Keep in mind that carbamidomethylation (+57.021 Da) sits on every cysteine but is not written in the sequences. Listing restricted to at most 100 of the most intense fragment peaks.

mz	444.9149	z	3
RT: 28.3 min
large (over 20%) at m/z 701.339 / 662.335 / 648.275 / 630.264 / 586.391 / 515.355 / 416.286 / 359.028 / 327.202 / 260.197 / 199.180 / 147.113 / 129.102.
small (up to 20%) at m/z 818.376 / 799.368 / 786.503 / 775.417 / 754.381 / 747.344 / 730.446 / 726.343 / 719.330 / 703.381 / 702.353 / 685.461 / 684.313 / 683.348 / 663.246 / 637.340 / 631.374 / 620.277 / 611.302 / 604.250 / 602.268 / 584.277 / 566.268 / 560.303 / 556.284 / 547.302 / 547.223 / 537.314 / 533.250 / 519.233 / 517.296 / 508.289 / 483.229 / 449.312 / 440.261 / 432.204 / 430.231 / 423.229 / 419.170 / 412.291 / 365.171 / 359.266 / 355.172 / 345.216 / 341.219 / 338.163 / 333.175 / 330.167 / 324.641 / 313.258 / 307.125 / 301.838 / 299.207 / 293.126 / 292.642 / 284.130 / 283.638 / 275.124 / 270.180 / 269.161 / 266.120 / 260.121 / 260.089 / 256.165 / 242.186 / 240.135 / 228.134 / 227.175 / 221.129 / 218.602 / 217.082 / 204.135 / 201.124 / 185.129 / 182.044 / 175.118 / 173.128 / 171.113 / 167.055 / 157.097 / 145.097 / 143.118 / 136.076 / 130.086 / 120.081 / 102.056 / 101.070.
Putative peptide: DM(ox)RQTVAVGVIK [0.99]
Precursor error: -0.2 ppm; Source protein: Elongation factor 1-alpha (TEF, Q09069); Protein's organism: Sordaria macrospora; Observed mass: 1331.723 Da; Residues whose order the peaks leave open: D1-R3
Peak annotations: {"y6": 586.39, "b5-H2O": 630.26, "y4": 416.29, "b5": 648.28, "y5": 515.36, "y2": 260.20, "y1-H2O": 129.10, "internal-VAVG": 327.20, "y1": 147.11, "a5": 620.28, "y7": 685.46, "b4": 547.22, "b5²⁺": 324.64, "internal-VA-CO": 143.12, "internal-AVG": 228.13, "y1-NH3": 130.09, "internal-VA": 171.11, "b7": 818.38, "b5-CH4SO": 584.28, "internal-VGV": 256.17, "internal-TV-CO": 173.13, "b6": 747.34, "y2-H2O": 242.19, "b3": 419.17, "y3": 359.27, "internal-M(ox)RQT": 533.25, "b7-CH4SO": 754.38, "b6-H2O²⁺": 365.17, "internal-VG": 157.10, "internal-VAV": 270.18, "internal-TV": 201.12, "imm Q": 101.07, "b3-CH4SO": 355.17, "a4": 519.23, "b4-CH4SO": 483.23, "b6-CH4SO": 683.35, "internal-M(ox)RQ": 432.20, "y8": 786.50}

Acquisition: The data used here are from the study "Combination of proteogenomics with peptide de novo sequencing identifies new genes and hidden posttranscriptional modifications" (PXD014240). Sample origin: Sordaria macrospora. Protein cleavage by trypsin.